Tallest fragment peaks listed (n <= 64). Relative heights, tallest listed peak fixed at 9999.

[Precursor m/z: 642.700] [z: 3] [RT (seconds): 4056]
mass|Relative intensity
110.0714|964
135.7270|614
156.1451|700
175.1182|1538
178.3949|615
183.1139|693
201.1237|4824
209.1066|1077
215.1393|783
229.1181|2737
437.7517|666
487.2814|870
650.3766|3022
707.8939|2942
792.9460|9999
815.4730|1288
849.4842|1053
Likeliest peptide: DLIGIDNLVVPGREFIR (confidence 90%)
Modifications: none
Elemental formula: C87H144N24O25
Calculated monoisotopic mass: 1925.0734 Da
Backbone bonds with an ion: 7 of 16
Protein match: FERM, ARHGEF and pleckstrin domain-containing protein 1 (FARP1, Q9Y4F1)
Residues: 746-762
Organism: Homo sapiens
Measured neutral mass: 1925.078 Da
What each peak is:
175.1182  y(1) +R
437.7517  y(7)++
487.2814  y(8)++ +V
650.3766  y(11)++ +NLV
707.8939  y(12)++ +D
792.9460  y(14)++ +GI
849.4842  y(15)++ +I
229.1181  b(2) +DL
201.1237  a(2)

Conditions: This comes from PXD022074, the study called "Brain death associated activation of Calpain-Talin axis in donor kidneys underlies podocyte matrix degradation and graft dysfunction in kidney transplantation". Sample organism: Homo sapiens. Cleaved with trypsin. Measurements were performed with Q Exactive HF as the instrument.